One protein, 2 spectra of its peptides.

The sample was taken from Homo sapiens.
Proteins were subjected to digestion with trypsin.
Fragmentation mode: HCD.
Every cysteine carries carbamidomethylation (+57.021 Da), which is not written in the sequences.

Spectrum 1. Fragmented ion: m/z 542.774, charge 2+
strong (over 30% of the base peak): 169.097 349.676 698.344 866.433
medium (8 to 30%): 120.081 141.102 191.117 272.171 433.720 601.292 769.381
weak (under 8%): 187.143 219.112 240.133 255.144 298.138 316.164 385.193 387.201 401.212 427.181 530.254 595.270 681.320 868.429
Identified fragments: 272.17 (y2) | 401.21 (y3) | 530.25 (y4) | 601.29 (y5) | 698.34 (y6) | 349.68 (y6^2) | 769.38 (y7) | 385.19 (y7^2) | 866.43 (y8) | 433.72 (y8^2) | 219.11 (b2) | 316.16 (b3) | 387.20 (b4) | 255.14 (y2-NH3) | 681.32 (y6-NH3) | 191.12 (a2) | 141.10 (int PA-CO) | 169.10 (int PA) | 240.13 (int APA) | 298.14 (int PAQ(deam)) | 427.18 (int PAQ(deam)E) | 595.27 (int PAPAQ(deam)E) | 120.08 (imm F)
Top hit: AFPAPAQ(deam)EPR, 99%

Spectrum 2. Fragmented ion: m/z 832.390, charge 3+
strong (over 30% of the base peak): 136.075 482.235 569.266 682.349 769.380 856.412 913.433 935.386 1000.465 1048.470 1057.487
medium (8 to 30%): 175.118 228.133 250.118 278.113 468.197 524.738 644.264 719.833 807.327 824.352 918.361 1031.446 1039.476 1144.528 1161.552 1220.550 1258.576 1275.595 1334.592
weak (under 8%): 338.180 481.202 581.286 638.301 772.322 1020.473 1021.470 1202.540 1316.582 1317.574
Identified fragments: 175.12 (y1) | 338.18 (y2) | 482.24 (y4) | 569.27 (y5) | 682.35 (y6) | 769.38 (y7) | 856.41 (y8) | 913.43 (y9) | 1000.47 (y10) | 1057.49 (y11) | 1220.55 (y12) | 1334.59 (y13) | 644.26 (b6) | 807.33 (b7) | 935.39 (b8) | 1048.47 (b9) | 1161.55 (b10) | 1275.60 (b11) | 1039.48 (y11-H2O) | 1202.54 (y12-H2O) | 1316.58 (y13-H2O) | 1317.57 (y13-NH3) | 918.36 (b8-NH3) | 1031.45 (b9-NH3) | 1144.53 (b10-NH3) | 1258.58 (b11-NH3) | 1020.47 (a9) | 228.13 (int LN) | 250.12 (int NY-CO) | 278.11 (int NY) | 481.20 (int PNGPD) | 136.08 (imm Y) | 1021.47 (a9+i)
Top hit: YPNGPDYQLLNYGSGSSLSGSYR, 98%

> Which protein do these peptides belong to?
Homeobox protein Hox-B5 (HOXB5, P09067).

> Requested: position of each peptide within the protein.
YPNGPDYQLLNYGSGSSLSGSYR (13-35), AFPAPAQEPR (75-84).

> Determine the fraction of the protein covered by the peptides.
Of 269 residues, they cover 33 (12%).